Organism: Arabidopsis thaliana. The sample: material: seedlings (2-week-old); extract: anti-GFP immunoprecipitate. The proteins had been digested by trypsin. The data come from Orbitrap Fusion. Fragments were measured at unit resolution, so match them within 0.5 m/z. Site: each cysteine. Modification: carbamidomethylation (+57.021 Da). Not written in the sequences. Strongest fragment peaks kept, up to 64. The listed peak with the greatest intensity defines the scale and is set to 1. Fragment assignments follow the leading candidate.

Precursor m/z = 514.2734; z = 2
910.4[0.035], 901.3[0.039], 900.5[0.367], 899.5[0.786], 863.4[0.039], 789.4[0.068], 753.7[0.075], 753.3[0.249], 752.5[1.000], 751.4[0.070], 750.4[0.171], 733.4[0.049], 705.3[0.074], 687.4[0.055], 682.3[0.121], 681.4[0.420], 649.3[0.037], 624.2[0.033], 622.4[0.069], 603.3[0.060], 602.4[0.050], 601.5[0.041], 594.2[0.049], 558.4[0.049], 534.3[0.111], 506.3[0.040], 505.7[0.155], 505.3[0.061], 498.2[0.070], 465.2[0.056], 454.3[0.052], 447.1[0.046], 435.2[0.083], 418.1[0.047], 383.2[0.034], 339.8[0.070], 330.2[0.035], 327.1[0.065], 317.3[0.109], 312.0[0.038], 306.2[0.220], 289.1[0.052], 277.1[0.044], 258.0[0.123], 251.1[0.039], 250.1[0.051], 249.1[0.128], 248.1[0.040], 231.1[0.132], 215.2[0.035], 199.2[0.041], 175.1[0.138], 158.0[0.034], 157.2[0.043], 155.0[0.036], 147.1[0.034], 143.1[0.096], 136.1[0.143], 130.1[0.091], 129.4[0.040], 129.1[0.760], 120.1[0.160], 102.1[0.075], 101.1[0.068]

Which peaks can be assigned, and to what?
y1 175.1, y2 306.2, y3 435.2, y4 534.3, y5 681.4, y6 752.5, y7 899.5, y1-H2O 157.2, y2-NH3 289.1, b2-H2O 258.0, b3-NH3 330.2, b6-NH3 705.3, a1 101.1, a2 248.1, prec-H2O++ 505.3, immonium F 120.1, y5 13C 682.3, y6 13C 753.3, y7 13C 900.5

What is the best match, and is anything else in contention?
KFAFVEMR (prob. 99%)